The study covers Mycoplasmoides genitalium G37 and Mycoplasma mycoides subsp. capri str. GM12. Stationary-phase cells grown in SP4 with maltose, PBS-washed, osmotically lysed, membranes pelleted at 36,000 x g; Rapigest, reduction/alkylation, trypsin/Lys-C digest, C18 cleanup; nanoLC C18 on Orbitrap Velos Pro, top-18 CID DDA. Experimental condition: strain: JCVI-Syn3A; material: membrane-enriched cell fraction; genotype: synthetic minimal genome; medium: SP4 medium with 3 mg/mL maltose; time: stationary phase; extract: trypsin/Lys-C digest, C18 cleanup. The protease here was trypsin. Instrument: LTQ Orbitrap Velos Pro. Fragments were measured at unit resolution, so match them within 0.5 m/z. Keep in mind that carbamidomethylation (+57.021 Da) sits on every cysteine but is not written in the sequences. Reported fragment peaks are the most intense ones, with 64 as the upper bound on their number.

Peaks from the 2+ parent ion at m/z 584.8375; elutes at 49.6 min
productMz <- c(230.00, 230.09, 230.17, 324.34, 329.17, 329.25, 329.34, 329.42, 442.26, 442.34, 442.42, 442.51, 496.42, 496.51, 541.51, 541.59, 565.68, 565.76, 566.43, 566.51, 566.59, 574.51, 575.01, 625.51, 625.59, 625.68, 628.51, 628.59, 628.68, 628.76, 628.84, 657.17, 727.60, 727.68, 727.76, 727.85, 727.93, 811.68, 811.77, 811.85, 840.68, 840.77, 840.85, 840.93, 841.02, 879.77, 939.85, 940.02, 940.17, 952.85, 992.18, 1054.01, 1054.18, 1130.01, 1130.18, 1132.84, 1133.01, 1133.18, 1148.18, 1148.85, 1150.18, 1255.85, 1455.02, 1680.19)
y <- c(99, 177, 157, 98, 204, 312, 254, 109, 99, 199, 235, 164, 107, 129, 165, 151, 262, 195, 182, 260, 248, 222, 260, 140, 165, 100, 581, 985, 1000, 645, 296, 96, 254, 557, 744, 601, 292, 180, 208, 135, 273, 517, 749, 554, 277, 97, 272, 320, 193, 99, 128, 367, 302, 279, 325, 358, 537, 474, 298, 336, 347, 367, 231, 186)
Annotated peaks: 628.68: y5, 727.76: y6, 840.85: y7, 940.02: y8, 1054.01: y9, 230.17: b2, 329.25: b3, 442.42: b4, 541.51: b5, 879.77: b8
Proposed peptides: {"DNVIVPLKDR": "favoured, 75%"}
Observed mass: 1167.660 Da